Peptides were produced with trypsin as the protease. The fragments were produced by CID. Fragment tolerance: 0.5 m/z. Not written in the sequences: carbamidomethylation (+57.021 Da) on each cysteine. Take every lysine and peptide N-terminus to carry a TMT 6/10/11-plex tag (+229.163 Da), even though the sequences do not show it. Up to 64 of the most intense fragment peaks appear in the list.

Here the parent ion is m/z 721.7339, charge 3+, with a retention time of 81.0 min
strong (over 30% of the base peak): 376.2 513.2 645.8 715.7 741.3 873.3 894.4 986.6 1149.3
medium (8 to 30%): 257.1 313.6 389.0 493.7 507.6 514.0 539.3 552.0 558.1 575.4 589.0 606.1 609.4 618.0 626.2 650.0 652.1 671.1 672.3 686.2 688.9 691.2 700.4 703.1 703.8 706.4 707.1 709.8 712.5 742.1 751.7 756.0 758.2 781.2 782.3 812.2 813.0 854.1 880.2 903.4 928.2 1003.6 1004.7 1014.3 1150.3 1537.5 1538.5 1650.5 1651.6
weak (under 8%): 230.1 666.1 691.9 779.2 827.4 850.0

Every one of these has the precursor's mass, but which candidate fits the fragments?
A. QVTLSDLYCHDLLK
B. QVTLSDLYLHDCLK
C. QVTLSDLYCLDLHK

C. Matched fragment ions of the b and y series: 16 for A, 16 for B and 22 for C.

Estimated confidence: 99%
Peak assignments:
precursor-H2O 3+ 715.7
y2 513.2
b13 2+ 894.4
y1 376.2
b7 986.6
b6 873.3
y8 2+ 645.8
y4 741.3
b8 1149.3
y3 626.2
y12 2+ or y5 854.1
b8 2+ 575.4
y13 2+ 903.4
y6 2+ 507.6
y2 2+ 257.1
b11 1537.5
y2 iso1 514.0
b7 2+ 493.7
y6 1014.3
b4 671.1
y9 2+ or b10-H2O 2+ 703.1
b11 iso1 1538.5
y3 2+ 313.6
b12 1650.5
y7 2+ 589.0
b8 iso1 1150.3
b5 758.2
b12 iso1 1651.6
b3 558.1
y4 iso1 742.1